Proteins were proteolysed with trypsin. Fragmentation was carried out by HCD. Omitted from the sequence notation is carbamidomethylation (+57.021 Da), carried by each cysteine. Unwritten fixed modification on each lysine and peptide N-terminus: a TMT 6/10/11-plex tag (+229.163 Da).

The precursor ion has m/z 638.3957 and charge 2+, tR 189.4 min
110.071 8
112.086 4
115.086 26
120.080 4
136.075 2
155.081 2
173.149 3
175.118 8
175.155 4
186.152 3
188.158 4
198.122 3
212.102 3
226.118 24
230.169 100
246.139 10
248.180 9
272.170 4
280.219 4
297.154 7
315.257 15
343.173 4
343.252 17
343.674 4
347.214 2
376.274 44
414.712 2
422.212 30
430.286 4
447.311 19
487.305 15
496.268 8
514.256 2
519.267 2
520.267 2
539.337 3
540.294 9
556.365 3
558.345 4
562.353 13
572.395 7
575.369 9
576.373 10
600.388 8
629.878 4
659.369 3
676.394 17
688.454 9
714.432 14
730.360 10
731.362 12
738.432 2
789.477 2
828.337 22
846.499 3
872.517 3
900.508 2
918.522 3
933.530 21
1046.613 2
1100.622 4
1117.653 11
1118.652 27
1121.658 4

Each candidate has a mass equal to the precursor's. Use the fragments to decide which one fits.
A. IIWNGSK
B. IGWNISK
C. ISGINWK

C - ISGINWK.

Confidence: near certain
Identified fragments: cleaved tag 230.17; a1 315.26; b1 343.25; y1 376.27; b2 430.29; b3 487.31; y2 562.35; a4 572.40; b4 600.39; p-NH3++ 629.88; y3-NH3 659.37; y3 676.39; b5 714.43; y4 789.48; y5 846.50; a6 872.52; b6 900.51; y6 933.53